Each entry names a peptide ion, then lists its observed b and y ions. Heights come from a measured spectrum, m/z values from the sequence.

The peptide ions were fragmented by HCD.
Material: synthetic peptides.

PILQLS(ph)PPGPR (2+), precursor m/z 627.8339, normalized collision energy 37
175.119 20 y1
211.144 62 b2
272.172 12 y2
324.228 17 b3
329.193 5 y3
426.246 8 y4
452.287 11 b4
523.299 100 y5
803.381 4 y7
829.422 5 b7
1044.524 7 y9

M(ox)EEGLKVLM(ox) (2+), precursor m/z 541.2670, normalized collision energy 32
166.053 100 y1
277.085 43 b2
279.137 44 y2
378.206 10 y3
402.202 2 b7++
403.228 1 y7++
406.128 29 b3
458.744 2 b8++
463.149 7 b4
506.301 31 y4
576.233 8 b5
619.385 10 y5
676.406 64 y6
704.328 6 b6
803.397 19 b7
805.449 51 y7
916.481 22 b8
934.491 13 y8

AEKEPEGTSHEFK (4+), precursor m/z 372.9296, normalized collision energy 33
147.113 82 y1
201.087 29 b2
229.616 3 b4++
250.126 2 y6+++
269.133 3 y7+++
278.142 5 b5++
280.645 34 y4++
294.181 100 y2
324.161 36 y5++
329.182 12 b3
344.498 12 y9+++
371.174 2 b7++
374.685 15 y6++
403.196 32 y7++
423.224 39 y3
448.202 5 b12+++
458.225 46 b4
467.717 6 y8++
516.243 38 y9++
555.277 7 b5
560.283 45 y4
647.315 61 y5
748.362 16 y6
805.384 53 y7
934.427 30 y8
1031.479 3 y9

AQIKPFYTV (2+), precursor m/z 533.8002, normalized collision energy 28
118.086 37 y1
200.103 100 b2
219.134 86 y2
313.187 18 b3
382.197 5 y3
424.737 4 b7++
475.261 7 b8++
626.318 35 y5
685.403 24 b6
754.413 36 y6
848.466 71 b7
867.497 60 y7
949.514 29 b8